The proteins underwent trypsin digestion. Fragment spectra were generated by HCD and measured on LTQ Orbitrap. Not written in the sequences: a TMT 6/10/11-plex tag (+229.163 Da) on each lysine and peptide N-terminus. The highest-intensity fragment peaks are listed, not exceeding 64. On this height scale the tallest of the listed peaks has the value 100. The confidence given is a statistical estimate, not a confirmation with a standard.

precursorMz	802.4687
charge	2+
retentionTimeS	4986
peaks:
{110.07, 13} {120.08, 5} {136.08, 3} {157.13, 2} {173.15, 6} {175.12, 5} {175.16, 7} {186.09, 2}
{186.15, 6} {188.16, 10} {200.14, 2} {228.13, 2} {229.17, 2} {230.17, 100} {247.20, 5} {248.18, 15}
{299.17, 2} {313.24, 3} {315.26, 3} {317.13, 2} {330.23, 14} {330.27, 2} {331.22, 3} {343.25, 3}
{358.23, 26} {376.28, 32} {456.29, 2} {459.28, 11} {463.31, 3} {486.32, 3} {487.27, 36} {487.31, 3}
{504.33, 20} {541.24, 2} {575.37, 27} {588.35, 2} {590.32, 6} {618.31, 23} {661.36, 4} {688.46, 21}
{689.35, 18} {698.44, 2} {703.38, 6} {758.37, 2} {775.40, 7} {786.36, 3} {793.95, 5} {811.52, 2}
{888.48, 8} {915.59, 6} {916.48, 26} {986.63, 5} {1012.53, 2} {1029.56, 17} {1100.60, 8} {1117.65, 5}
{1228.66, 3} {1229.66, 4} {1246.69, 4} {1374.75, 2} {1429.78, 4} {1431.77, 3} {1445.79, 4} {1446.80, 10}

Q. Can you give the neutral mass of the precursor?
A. 1602.923 Da; that is (m/z − 1.00728) times 2.

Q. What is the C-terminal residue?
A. It is lysine (K).

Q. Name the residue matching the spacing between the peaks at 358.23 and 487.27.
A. It works out to 129.04, which fits glutamate (E) (residue mass 129.04).

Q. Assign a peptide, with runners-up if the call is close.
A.
- QEMANILAQK	0.99

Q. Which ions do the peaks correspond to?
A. {"230.17": "whole tag", "487.27": "b2", "376.28": "y1", "575.37": "y3", "916.48": "b6", "358.23": "b1", "618.31": "b3", "688.46": "y4", "504.33": "y2", "689.35": "b4", "1029.56": "b7", "330.23": "a1", "459.28": "a2", "888.48": "a6", "1100.60": "b8", "590.32": "a3", "915.59": "y6", "1117.65": "y8", "793.95": "p-NH3 2+", "986.63": "y7", "661.36": "a4", "1229.66": "b9 iso1", "487.31": "y2-NH3", "1228.66": "b9", "486.32": "y2-H2O", "786.36": "b5-NH3", "317.13": "internal-MAN", "299.17": "internal-ANI", "186.09": "internal-AN", "1012.53": "b7-NH3", "200.14": "internal-NI-CO", "228.13": "internal-NI"}

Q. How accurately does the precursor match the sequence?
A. The mass error is +3.7 ppm, as the calculated m/z is 802.4657.

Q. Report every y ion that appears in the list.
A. y1, y2, y3, y4, y6, y7 and y8.

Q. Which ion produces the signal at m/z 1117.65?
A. The peak at m/z 1117.65 is y8: the last 8 residues (MANILAQK), charge 1+.

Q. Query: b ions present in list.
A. b1, b2, b3, b4, b6, b7, b8 and b9.